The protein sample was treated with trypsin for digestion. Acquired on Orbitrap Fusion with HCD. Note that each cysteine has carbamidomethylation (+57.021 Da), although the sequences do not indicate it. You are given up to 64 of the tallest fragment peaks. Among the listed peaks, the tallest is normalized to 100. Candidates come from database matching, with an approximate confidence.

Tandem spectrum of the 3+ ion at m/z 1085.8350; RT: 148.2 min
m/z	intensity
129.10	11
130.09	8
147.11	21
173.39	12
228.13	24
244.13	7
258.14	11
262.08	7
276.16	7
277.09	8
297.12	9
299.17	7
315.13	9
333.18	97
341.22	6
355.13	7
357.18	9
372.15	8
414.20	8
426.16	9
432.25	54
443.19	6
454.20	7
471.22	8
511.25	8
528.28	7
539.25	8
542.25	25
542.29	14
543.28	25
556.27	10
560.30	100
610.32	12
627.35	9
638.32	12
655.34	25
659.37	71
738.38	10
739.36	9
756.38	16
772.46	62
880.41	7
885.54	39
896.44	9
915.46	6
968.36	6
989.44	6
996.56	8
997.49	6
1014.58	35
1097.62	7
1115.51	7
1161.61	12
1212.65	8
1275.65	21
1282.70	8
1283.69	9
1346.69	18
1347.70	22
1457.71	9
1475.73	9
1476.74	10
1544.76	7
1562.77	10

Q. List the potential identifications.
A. VQENALTGTTTEM(+15.99)DDASEANM(+15.99)ELLVQVGEK
Conf.: high, 99%

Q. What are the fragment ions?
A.
y5 560.30
y3 333.18
y6 659.37
y7 772.46
y4 432.25
y8 885.54
y9 1014.58
b6 655.34
b5 542.25
y5-NH3 543.28
b2 228.13
y12 isotope 1347.70
y11 1275.65
y1 147.11
y12 1346.69
b7 756.38
y5-H2O 542.29
y10 1161.61
b6-NH3 638.32
y2-H2O 258.14
y1-H2O 129.10
y13^2+ 738.38
y13 isotope 1476.74
y14 1562.77
b3 357.18
b7-NH3 739.36
int. ENA 315.13
b9-H2O 896.44
int. ENA-H2O 297.12
y12-CH4SO isotope 1283.69
y13 1475.73
a6 627.35
int. QEN 372.15
int. EM(+15.99) 277.09
b4 471.22
int. QVGE 414.20
y1-NH3 130.09
y12-CH4SO 1282.70
int. NAL 299.17
y10-CH4SO 1097.62
y2 276.16
int. NM(+15.99) 262.08
y14-H2O 1544.76
b4-NH3 454.20
int. LVQ 341.22
int. QENA 443.19
b10-H2O 997.49

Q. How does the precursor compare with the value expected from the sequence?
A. Since the calculated m/z is 1085.8342, the error works out to +0.8 ppm.

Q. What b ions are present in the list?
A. b2, b3, b4, b5, b6 and b7.

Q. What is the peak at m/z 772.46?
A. The annotation at m/z 772.46 is y7, which stands for the last 7 residues (LVQVGEK), charge 1+.

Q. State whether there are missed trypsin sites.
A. Missed sites: 0.